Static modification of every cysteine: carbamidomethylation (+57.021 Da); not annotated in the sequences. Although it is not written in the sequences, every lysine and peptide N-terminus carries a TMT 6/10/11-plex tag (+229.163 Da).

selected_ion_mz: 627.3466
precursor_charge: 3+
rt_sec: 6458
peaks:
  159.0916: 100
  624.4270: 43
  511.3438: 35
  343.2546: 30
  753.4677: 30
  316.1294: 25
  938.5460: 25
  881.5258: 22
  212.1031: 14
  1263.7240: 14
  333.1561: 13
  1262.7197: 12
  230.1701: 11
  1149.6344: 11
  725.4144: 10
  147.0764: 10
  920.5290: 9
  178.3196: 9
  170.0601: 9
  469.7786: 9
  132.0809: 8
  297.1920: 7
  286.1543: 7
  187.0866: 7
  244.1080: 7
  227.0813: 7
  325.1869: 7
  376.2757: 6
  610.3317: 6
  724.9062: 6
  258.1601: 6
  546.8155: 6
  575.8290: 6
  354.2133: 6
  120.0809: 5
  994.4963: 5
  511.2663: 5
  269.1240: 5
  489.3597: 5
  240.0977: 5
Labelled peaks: y2 +GA 147.0764, y3 +W 333.1561, b1 +L 343.2546, b3 +PA 511.3438, b4 +L 624.4270, b5 +E 753.4677, b6 +Q 881.5258, b7 +G 938.5460, b10 +PGG 1149.6344, b11 +L 1262.7197, b7-H2O 920.5290, internal-GPG 212.1031, internal-WG 244.1080, internal-WV-CO 258.1601, internal-GPGG 269.1240, internal-WV 286.1543, internal-PGGL 325.1869, internal-PGGLW 511.2663, internal-PGGLWV 610.3317, immonium W 159.0916, whole tag 230.1701, b11 isotope 1263.7240
Hits:
1. LPALEQGPGGLWVWGA, 0.99
Modifications: only the fixed ones; Explained intensity: 75%; Bonds covered: 10 of 15; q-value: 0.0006; Protein match: Valine--tRNA ligase (VARS1, P26640); Location: 57-72; Organism: Homo sapiens; Observed mass: 1879.018 Da; Stretches of unproven order: P2-A3, P8-G10, W12-V13, G15-A16

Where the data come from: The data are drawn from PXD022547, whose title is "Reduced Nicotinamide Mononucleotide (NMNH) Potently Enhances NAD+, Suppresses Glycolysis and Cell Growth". The sample is from Homo sapiens. Experimental condition: material: cultured cells. Proteolysis was carried out with trypsin. The spectra come from Orbitrap Fusion Lumos, and fragmentation was by HCD.